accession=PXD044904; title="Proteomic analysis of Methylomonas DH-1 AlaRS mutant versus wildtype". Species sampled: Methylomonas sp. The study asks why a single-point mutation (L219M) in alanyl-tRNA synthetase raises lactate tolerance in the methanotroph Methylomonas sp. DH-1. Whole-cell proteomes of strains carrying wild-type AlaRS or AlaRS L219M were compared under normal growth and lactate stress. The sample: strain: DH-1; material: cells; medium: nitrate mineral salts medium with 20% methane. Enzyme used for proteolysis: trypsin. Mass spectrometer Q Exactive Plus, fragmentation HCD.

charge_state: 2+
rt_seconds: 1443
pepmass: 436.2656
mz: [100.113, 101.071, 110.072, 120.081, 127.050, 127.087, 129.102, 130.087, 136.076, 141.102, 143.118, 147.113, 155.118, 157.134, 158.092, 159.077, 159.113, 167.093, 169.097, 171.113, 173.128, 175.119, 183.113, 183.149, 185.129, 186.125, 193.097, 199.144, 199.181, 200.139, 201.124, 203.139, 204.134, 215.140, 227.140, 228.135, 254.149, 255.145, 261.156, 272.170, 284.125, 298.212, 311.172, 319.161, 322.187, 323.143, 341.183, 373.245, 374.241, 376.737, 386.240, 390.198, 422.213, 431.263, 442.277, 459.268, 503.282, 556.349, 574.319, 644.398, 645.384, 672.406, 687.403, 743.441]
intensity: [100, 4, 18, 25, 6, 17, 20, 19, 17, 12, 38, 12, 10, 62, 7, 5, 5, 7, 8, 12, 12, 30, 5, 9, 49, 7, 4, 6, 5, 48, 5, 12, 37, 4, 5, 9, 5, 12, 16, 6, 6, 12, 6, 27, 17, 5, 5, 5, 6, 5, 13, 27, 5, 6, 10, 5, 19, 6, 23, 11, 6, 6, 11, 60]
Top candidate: ALLALAD(cam)K (prob. 0.75)
Neutral mass: 870.517 Da
Fragment annotation:
129.10 y1-H2O
130.09 y1-NH3
147.11 y1
157.13 a2
185.13 b2
298.21 b3
319.16 y2
390.20 y3
503.28 y4
574.32 y5
687.40 y6